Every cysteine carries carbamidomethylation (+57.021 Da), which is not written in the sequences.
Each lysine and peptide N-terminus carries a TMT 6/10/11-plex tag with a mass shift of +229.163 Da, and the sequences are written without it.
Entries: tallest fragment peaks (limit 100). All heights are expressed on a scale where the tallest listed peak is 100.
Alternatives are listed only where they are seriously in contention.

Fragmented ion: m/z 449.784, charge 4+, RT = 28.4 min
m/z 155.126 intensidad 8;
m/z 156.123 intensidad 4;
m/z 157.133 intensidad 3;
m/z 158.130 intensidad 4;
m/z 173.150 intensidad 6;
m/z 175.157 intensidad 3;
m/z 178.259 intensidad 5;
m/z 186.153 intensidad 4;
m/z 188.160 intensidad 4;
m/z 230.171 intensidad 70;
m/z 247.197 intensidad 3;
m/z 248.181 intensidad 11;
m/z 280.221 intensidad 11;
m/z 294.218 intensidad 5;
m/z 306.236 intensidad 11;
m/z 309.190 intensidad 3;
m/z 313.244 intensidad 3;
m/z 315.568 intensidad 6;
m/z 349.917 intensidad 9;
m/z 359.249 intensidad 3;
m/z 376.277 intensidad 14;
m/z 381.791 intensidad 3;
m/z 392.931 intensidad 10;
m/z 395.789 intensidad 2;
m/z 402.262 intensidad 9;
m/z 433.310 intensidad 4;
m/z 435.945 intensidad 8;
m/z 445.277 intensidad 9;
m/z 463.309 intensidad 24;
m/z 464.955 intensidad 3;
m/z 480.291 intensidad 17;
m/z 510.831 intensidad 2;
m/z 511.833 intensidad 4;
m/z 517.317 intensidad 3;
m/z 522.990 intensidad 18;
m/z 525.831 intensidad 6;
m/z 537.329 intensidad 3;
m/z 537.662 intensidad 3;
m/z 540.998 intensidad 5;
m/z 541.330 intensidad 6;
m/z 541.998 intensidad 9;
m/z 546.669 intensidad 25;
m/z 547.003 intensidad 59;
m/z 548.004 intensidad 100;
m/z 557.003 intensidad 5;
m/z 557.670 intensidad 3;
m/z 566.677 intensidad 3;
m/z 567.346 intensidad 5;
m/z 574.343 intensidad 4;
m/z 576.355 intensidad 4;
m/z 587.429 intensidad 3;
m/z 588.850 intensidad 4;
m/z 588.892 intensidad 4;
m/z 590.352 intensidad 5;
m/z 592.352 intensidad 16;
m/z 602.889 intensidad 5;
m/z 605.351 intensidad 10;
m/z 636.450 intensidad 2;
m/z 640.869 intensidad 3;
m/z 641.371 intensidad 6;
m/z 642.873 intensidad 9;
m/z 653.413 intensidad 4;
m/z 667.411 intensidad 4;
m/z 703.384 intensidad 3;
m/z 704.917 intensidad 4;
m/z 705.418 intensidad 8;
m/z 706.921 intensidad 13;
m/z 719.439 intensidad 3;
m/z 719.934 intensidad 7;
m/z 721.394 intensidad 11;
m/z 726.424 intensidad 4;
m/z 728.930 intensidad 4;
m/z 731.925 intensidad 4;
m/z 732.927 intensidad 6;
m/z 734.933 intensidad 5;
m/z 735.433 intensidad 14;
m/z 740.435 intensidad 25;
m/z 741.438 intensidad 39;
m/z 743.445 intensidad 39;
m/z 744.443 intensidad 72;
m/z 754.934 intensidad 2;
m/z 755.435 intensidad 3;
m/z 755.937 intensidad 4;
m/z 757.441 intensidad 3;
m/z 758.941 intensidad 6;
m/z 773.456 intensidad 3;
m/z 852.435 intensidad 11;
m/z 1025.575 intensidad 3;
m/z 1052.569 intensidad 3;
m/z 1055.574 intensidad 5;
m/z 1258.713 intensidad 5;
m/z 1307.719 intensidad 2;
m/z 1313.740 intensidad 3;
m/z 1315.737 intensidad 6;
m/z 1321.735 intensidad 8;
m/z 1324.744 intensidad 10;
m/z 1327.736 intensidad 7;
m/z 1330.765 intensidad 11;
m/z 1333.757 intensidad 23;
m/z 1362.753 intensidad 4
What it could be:
1. KKMEESK (good)
Modified residues: only the fixed ones
Share of listed intensity explained: 21%
Annotated peaks:
m/z 230.171: whole tag
m/z 294.218: b1++
m/z 315.568: b2+++
m/z 359.249: b3+++
m/z 376.277: y1+
m/z 402.262: b4+++
m/z 445.277: b5+++
m/z 463.309: y2+
m/z 574.343: y3-H2O+
m/z 587.429: b1+
m/z 592.352: y3+
m/z 602.889: b4++
m/z 605.351: y6++
m/z 667.411: b5++
m/z 703.384: y4-H2O+
m/z 721.394: y4+
m/z 852.435: y5+

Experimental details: This one is from Cricetulus griseus. The sample: tmt channels: CHO-K1-IgG cells, CHL-YN-IgG cells, lung tissue (triplicates); fraction: 24. Proteolytic enzyme: trypsin. Which instrument and fragmentation? Orbitrap Fusion Lumos and HCD.